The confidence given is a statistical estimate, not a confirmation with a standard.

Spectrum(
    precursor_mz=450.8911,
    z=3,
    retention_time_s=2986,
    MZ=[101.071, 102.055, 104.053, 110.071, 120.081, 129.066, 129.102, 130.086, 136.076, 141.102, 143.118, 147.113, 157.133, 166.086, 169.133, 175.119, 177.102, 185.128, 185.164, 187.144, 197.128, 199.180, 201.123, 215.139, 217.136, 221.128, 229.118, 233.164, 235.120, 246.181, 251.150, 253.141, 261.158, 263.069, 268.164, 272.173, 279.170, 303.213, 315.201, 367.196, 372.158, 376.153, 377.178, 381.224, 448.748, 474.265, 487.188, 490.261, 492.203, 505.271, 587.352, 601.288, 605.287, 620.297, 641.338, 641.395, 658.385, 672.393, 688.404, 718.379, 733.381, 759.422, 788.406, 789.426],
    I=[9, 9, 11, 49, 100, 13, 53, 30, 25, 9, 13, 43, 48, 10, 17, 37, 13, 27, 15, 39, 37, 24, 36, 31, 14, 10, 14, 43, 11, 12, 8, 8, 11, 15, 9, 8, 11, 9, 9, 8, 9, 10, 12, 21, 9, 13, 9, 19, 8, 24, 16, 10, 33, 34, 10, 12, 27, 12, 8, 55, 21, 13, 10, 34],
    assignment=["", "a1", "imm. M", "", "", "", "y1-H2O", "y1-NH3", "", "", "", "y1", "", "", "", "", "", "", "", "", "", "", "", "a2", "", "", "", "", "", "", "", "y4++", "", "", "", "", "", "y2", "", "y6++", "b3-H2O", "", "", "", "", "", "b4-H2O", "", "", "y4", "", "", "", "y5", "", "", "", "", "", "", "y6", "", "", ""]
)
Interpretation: EIM[Oxidation]DIIDSDRK (99%)
Mods: oxidation on M3; Formula: C55H95N15O22S; Mass error: +1.3 ppm; Intensity explained: 23%; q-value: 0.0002; Source protein: FACT complex subunit spt16 (dre4, Q8IRG6); Species: Drosophila melanogaster; Measured neutral mass: 1349.651 Da; Termini: one end was not made by the enzyme; Order taken from the database: E1-I5, S8-D9

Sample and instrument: Derived from Drosophila melanogaster. The proteins underwent trypsin digestion. Run on Q Exactive, fragmented with HCD.